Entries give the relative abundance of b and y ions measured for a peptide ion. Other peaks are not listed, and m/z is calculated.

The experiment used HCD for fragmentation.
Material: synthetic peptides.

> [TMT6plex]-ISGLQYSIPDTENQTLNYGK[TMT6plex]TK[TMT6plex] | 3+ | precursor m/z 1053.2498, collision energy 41
(728.450 100) = b5
(600.392 79) = b4
(487.308 73) = b3
(978.546 69) = b7
(343.254 61) = b1
(430.286 37) = b2
(376.276 35) = y1
(891.514 35) = b6
(477.323 31) = y2
(1168.709 16) = y6
(1054.666 15) = y5
(1091.630 15) = b8
(527.837 9) = y5^2
(584.858 9) = y6^2
(1281.793 8) = y7
(446.305 7) = y4^2
(834.581 7) = y3
(1382.841 5) = y8
(641.400 4) = y7^2
(691.924 4) = y8^2
(812.975 3) = y10^2
(417.794 2) = y3^2
(755.953 2) = y9^2
(1034.060 2) = y14^2
(1303.710 2) = b10
(1510.899 2) = y9
(1533.800 1) = b12

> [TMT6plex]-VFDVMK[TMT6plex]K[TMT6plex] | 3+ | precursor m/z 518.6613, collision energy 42
(591.334 100) = b3
(482.325 86) = y4^2
(329.239 78) = b1
(376.276 70) = y1
(613.373 50) = y6^2
(690.402 36) = b4
(476.307 19) = b2
(432.791 17) = y3^2
(539.838 16) = y5^2
(821.443 12) = b5
(367.270 9) = y2^2
(589.854 8) = b6^2
(733.534 7) = y2
(864.574 6) = y3
(1225.738 5) = y6
(963.643 3) = y4
(1078.669 3) = y5

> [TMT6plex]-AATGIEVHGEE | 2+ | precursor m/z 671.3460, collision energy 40
(772.440 100) = b6
(530.314 35) = b4
(643.398 35) = b5
(871.509 31) = b7
(471.183 21) = y4
(301.207 10) = b1
(372.244 10) = b2
(473.292 9) = b3
(504.787 6) = b8^2
(533.298 6) = b9^2
(148.060 3) = y1
(570.252 2) = y5
(597.819 2) = b10^2
(334.124 1) = y3

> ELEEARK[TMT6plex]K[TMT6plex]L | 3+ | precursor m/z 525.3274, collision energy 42
(243.134 100) = b2
(666.424 98) = y7^2
(423.812 77) = y3^2
(489.360 75) = y2
(722.966 38) = y8^2
(372.177 28) = b3
(601.903 26) = y6^2
(537.382 19) = y5^2
(132.102 15) = y1

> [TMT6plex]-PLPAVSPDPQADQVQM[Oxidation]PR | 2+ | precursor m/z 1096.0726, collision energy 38
(440.307 100) = b2
(608.397 31) = b4
(1006.577 26) = b8
(707.465 23) = b5
(794.497 16) = b6
(272.172 12) = y2
(327.223 9) = b1
(1185.568 9) = y10
(774.393 6) = y6
(537.360 4) = b3
(175.119 3) = y1
(1417.752 2) = b12
(547.266 1) = y4
(1231.688 1) = b10